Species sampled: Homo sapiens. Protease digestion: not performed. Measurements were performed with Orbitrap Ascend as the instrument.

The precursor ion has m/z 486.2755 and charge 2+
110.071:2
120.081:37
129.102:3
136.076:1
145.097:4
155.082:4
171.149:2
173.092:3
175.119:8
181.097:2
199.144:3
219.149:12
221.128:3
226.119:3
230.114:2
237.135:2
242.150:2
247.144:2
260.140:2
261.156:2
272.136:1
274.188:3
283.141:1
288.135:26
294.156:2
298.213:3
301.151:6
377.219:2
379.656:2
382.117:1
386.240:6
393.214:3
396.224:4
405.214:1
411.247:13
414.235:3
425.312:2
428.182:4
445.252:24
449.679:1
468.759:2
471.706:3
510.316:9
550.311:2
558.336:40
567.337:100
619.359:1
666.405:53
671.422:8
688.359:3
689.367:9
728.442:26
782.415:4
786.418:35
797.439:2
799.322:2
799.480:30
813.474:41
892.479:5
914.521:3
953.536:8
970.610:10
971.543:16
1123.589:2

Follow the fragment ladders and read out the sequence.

The precursor ion at m/z 486.2755 carries charge 2+, so its neutral mass is 970.536 Da.

With water plus a proton (19.018) as the starting point, the y ladder from the C-terminus reads:
y1 175.119: +156.101 = R
y2 274.188: +99.069 = V
y3 411.247: +137.059 = H
y4 510.316: +99.069 = V
y5 567.337: +57.021 = G
y6 666.405: +99.068 = V
y7 813.474: +147.069 = F
y8 914.521: +101.047 = T
Subtracting the last y ion from MH+: 57.02 = G

b ladder, starting at 1.007 for a proton, read from the N-terminus:
b ion 405.214: +404.207 = a gap that this step does not resolve
b ion 797.439: +392.225 = a gap that this step does not resolve
From the last b ion to the whole peptide (MH+ - H2O): 156.09 = R

The peptide matched here is GTFVGVHVR; its mass is calculated as 970.535 Da.

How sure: near certain, 99%
Fragment ions: 567.34 = y5; 666.41 = y6; 813.47 = y7; 120.08 = immonium F; 288.14 = b3-H2O; 971.54 = precursor; 411.25 = y3; 219.15 = int. FV-CO; 510.32 = y4; 175.12 = y1; 274.19 = y2; 914.52 = y8; 550.31 = y5-NH3; 247.14 = int. FV; 377.22 = a4; 294.16 = int. GVH; 237.14 = int. VH; 110.07 = immonium H; 797.44 = b8; 405.21 = b4
Another precursor seems to contribute: ATAGIIGVNR (2+, m/z 486.29): 173.09 = b2; 301.15 = b4; 414.24 = b5; 445.25 = y4; 558.34 = y5; 671.42 = y6; 728.44 = y7; 799.48 = y8